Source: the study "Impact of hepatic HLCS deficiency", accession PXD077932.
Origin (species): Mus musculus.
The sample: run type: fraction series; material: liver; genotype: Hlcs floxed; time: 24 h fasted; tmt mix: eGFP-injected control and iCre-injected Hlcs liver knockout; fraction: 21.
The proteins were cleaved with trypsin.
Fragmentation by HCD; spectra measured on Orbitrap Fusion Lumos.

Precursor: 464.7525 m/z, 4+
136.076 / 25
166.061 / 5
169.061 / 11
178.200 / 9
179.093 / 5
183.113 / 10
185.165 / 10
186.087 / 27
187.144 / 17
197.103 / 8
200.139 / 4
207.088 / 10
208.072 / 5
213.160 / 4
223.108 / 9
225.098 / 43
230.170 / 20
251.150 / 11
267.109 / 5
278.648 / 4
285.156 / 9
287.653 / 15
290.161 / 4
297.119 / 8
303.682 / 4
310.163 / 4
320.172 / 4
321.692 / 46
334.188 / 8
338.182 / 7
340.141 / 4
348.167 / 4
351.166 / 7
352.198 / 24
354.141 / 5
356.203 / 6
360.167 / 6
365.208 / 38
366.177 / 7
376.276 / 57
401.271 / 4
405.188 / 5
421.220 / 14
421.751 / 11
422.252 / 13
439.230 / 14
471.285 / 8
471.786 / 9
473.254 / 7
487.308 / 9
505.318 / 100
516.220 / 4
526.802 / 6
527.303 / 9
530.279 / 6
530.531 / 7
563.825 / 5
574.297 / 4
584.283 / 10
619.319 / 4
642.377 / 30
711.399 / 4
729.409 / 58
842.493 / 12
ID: TIHSYQGQVISHEK(tmt) (0.99)
Formula: C79[13C]4H131N22[15N]O25
Calculated monoisotopic mass: 1854.9791 Da
Precursor mass error: +1.0 ppm
Share of listed intensity explained: 79%
Species: Mus musculus
Precursor neutral mass: 1854.981 Da
Order not fixed by the main ion series: T1-H3, Y5-Q6, G7-Q8
Fragment assignments:
| m/z | ion |
|---|---|
| 136.076 | Y immonium |
| 185.165 | int. VI-CO |
| 186.087 | int. QG |
| 187.144 | a(2)+ |
| 197.103 | int. HS-CO |
| 207.088 | int. HS-H2O |
| 213.160 | int. VI |
| 225.098 | int. HS |
| 230.170 | cleaved tag |
| 251.150 | int. IH |
| 267.109 | int. HE |
| 285.156 | int. GQV |
| 320.172 | int. IHS-H2O |
| 321.692 | y(3)++ |
| 334.188 | b(3)-H2O+ |
| 338.182 | int. IHS |
| 352.198 | b(3)+ |
| 354.141 | int. SHE |
| 356.203 | y(4)-H2O++ |
| 365.208 | y(4)++ |
| 376.276 | y(1)+ |
| 421.220 | b(4)-H2O+ |
| 421.751 | y(5)++ |
| 439.230 | b(4)+ |
| 471.285 | y(6)++ |
| 471.786 | y(6)++ iso1 |
| 487.308 | y(2)-H2O+ |
| 505.318 | y(2)+ |
| 516.220 | int. HSYQ |
| 526.802 | y(7)-NH3++ |
| 563.825 | y(8)++ |
| 584.283 | b(5)-H2O+ |
| 642.377 | y(3)+ |
| 711.399 | y(4)-H2O+ |
| 729.409 | y(4)+ |
| 842.493 | y(5)+ |